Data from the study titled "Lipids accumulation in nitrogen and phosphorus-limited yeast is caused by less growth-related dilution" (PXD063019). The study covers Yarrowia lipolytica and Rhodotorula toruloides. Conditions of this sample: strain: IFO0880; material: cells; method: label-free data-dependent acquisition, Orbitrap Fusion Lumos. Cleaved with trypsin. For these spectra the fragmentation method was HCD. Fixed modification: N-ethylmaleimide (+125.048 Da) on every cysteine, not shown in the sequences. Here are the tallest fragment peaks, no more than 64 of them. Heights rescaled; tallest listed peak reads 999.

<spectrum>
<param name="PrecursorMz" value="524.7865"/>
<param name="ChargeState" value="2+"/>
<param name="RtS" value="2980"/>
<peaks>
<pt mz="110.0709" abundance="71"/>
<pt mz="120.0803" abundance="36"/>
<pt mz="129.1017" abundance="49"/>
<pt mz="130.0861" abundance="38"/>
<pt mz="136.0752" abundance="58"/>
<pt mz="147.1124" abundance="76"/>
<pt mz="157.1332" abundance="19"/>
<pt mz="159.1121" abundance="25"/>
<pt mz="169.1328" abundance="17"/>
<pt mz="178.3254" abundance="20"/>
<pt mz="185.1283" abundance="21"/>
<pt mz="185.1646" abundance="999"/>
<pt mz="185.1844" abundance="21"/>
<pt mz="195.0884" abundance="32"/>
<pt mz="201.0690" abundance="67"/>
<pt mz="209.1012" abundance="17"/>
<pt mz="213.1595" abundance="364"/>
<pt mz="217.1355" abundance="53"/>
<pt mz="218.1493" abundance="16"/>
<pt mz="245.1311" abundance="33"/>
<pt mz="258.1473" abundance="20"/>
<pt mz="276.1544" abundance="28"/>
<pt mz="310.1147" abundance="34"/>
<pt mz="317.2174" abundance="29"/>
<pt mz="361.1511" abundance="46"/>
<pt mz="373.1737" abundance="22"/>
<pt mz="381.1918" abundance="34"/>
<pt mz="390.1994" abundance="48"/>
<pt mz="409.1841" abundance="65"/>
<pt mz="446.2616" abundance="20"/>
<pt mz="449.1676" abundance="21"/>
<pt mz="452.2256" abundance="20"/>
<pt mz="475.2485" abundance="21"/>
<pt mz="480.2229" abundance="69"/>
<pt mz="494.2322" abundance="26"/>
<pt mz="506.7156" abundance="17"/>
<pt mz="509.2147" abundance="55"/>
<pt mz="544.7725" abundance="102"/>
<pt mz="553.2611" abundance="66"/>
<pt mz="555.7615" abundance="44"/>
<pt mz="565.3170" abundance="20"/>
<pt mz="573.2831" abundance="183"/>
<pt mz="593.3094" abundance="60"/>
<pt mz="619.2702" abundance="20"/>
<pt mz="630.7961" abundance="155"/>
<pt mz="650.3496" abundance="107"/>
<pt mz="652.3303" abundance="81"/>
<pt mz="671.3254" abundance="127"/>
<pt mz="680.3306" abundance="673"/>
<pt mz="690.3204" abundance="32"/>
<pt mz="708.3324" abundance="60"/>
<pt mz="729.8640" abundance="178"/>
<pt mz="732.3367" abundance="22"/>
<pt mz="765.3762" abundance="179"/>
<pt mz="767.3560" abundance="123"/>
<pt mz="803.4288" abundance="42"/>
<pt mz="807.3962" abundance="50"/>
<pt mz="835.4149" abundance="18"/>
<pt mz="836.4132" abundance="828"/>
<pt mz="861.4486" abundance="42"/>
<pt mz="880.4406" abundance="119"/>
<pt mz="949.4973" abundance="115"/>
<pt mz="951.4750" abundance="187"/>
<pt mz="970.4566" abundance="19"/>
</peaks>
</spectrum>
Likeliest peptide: VLADGFEVAK (confidence 0.99)
Modifications: none; Molecular formula: C48H77N11O15; Theoretical neutral mass: 1047.5601 Da; Bonds covered: 8 of 9; Observed mass: 1047.558 Da; Order not shown by the fragments: G5-F6
Fragment ions:
- 147.1124: y1
- 218.1493: y2
- 317.2174: y3
- 446.2616: y4
- 650.3496: y6
- 765.3762: y7
- 836.4132: y8
- 949.4973: y9
- 475.2485: y9^2
- 213.1595: b2
- 129.1017: y1-H2O
- 130.0861: y1-NH3
- 185.1646: a2
- 157.1332: int. LA-CO
- 185.1283: int. LA
- 449.1676: int. DGFE
- 120.0803: immonium F
Looks chimeric with: LVVDGHAIDVYNEK [z=3] - y2 276.1544, y3 390.1994, y4 553.2611, y5 652.3303, y6 767.3560, y7 880.4406, y8 951.4750